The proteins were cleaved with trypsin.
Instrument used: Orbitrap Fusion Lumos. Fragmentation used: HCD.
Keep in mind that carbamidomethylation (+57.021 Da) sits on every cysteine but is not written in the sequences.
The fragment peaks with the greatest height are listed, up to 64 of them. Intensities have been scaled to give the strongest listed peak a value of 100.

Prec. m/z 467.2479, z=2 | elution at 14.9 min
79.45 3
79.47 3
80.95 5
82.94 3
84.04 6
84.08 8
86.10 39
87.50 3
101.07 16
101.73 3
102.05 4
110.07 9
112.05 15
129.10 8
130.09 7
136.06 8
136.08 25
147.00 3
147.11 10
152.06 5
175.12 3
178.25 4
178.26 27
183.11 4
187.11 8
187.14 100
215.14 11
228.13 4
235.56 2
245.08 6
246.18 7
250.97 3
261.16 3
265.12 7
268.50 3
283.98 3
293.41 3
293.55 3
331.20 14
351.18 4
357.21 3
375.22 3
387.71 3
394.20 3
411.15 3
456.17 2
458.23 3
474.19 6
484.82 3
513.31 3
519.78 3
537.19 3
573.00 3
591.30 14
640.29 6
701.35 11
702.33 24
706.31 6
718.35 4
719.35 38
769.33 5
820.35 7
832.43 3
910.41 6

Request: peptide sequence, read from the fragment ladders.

The precursor ion at m/z 467.2479 carries charge 2+, so its neutral mass is 932.481 Da.

The y-ion series, read from the C-terminus, with a start of 19.018 (water plus a proton):
y1 147.11: +128.09 = K
y2 246.18: +99.07 = V
y3 375.22: +129.04 = E
y5 591.30: +216.08 = possibly D + T, or E + S
y6 719.35: +128.05 = Q
y7 832.43: +113.08 = L/I
Delta (MH+ - last y): 101.06 = T

Reading, N- to C-terminus: TLQ{216.08}EVK (unresolved stretches are given as masses). Leu and Ile weigh the same, so both are written L.

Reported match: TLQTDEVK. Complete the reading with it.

216.08 Da is TD, whose residues add up to 216.075.
The whole peptide comes to 932.481 Da, against 932.481 measured.

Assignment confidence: firm, 99%
Ions assigned: 84.04 = immonium E-H2O, 84.08 = immonium K-NH3, 86.10 = immonium L/I, 101.07 = immonium Q, 102.05 = immonium E, 129.10 = y_1-H2O+, 130.09 = y_1-NH3+, 147.11 = y_1+, 187.14 = a_2+, 215.14 = b_2+, 245.08 = DE internal, 246.18 = y_2+, 351.18 = y_6-H2O++, 357.21 = y_3-H2O+, 375.22 = y_3+, 474.19 = QTDE internal, 591.30 = y_5+, 701.35 = y_6-H2O+, 702.33 = y_6-NH3+, 719.35 = y_6+, 832.43 = y_7+